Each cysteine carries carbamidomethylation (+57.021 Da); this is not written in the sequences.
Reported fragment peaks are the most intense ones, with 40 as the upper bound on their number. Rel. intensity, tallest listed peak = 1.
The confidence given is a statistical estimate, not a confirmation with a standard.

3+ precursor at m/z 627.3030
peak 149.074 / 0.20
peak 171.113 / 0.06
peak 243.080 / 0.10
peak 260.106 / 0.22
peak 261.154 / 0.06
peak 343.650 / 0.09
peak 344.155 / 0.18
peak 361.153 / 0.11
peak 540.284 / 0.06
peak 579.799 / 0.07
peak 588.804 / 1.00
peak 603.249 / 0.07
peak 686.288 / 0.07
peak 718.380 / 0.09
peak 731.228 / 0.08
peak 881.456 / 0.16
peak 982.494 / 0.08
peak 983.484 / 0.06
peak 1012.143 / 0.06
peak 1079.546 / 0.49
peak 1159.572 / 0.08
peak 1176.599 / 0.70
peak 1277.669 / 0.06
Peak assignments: y2 +NK = 261.154, y5 +NK[+114.0429]T = 718.380, y6 +Y = 881.456, y7 +T = 982.494, y8 +P = 1079.546, y8 2+ = 540.284, y9 +P = 1176.599, y9 2+ = 588.804, b2 +MQ = 260.106, b3 +T = 361.153, b5 +NQ = 603.249, y9-NH3 = 1159.572, y9-H2O 2+ = 579.799, b2-NH3 = 243.080, b6-H2O = 686.288, QTN internal = 344.155
Candidate peptides:
#1 MQTNQTPPTYNK[+114.0429]TNK: 0.99
Modifications: a diglycine remnant of ubiquitin on K12
Elemental formula: C78H126N24O28S
Calculated monoisotopic mass: 1878.8894 Da
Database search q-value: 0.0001
Protein: V-type proton ATPase 116 kDa subunit a 1 (Atp6v0a1, Q9Z1G4)
Protein positions: 362-376
Taxon: Mus musculus
Precursor neutral mass: 1878.887 Da

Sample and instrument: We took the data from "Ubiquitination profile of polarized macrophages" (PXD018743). Organism(s): Mus musculus. Experimental condition: material: macrophages; treatment: lipopolysaccharide; extract: K-ε-GG ubiquitin remnant peptide enrichment. For digestion, trypsin was used. Setup: Q Exactive, HCD.